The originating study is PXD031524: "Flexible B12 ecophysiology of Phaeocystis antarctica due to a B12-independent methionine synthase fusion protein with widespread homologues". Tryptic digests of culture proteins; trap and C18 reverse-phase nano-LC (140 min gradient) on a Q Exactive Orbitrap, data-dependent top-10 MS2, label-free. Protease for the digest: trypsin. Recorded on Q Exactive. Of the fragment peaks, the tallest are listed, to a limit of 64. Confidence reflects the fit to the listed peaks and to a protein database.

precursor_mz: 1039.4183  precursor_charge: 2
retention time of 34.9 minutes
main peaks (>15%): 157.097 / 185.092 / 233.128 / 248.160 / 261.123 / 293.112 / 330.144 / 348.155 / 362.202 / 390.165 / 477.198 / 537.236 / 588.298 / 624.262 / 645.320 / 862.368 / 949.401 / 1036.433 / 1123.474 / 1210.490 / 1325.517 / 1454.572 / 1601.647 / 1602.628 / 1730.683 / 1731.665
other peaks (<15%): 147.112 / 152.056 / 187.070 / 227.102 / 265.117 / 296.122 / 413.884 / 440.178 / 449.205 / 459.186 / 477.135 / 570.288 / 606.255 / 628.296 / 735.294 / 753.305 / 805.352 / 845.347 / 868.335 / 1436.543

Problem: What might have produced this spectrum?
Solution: SPYEFEDSSSSGC(cam)GPENTK
Assignment confidence: confident
Not ruled out: none close

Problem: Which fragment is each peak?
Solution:
y1+: 147.11
a2+: 157.10
b2+: 185.09
int(PE): 227.10
int(PY-CO): 233.13
y2+: 248.16
int(PY): 261.12
int(YE-CO): 265.12
int(YE): 293.11
b3-H2O+: 330.14
b3+: 348.16
y3+: 362.20
int(PYE): 390.17
int(YEF): 440.18
a4+: 449.21
b4-H2O+: 459.19
b4+: 477.20
int(PYEF): 537.24
y5-H2O+: 570.29
y5+: 588.30
b5-H2O+: 606.26
b5+: 624.26
y6-NH3+: 628.30
y6+: 645.32
b6-H2O+: 735.29
b6+: 753.31
y7+: 805.35
y8-NH3+: 845.35
y8+: 862.37
b7+: 868.34
y9+: 949.40
y10+: 1036.43
y11+: 1123.47
y12+: 1210.49
y13+: 1325.52
y14-H2O+: 1436.54
y14+: 1454.57
y15+: 1601.65
y16+: 1730.68

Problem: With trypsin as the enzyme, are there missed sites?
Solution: It has none.

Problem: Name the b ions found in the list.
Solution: b2, b3, b4, b5, b6 and b7.